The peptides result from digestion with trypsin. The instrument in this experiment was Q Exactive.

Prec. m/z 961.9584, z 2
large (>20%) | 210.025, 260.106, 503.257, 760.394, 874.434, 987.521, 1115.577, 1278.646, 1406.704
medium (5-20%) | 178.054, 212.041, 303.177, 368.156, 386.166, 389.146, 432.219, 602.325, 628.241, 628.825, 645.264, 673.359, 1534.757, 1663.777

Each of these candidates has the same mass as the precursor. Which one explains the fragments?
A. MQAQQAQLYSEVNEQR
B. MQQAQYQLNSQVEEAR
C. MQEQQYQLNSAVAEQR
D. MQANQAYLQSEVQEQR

Select C (MQEQQYQLNSAVAEQR).

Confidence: 99%
Fragment ions:
1278.646	y11
987.521	y9
1115.577	y10
503.257	y4
874.434	y8
760.394	y7
260.106	b2
1406.704	y12
602.325	y5
389.146	b3
1534.757	y13
432.219	y3
303.177	y2
645.264	b5
628.241	b5-NH3
386.166	int QEQ
673.359	y6
368.156	int QEQ-H2O